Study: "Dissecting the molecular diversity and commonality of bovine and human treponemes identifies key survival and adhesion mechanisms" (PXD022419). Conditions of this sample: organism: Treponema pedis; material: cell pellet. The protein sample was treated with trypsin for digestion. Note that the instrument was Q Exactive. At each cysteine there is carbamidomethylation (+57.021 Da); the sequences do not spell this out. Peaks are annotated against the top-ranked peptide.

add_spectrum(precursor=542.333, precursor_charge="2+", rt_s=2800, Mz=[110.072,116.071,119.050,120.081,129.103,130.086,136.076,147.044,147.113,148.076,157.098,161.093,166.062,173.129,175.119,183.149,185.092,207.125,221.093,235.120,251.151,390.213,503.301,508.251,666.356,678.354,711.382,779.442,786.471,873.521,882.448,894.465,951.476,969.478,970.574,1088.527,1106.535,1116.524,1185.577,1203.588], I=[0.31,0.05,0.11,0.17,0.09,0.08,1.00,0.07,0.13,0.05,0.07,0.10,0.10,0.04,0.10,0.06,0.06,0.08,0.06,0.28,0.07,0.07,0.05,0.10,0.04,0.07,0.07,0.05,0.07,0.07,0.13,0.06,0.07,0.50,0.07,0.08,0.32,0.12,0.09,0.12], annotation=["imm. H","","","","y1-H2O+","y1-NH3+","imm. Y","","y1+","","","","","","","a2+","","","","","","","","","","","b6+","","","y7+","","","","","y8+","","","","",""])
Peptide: LPSYLHLIK, probability 99%
Modified residues: none | Theoretical neutral mass: 1082.6488 Da | Intensity explained: 36% | Backbone bonds with an ion: 4 of 8 | Protein: Redox-sensing transcriptional repressor Rex (rex, S6A4E3) | Protein positions: 15-23 | Observed mass: 1082.651 Da | Order not fixed by the main ion series: S3-H6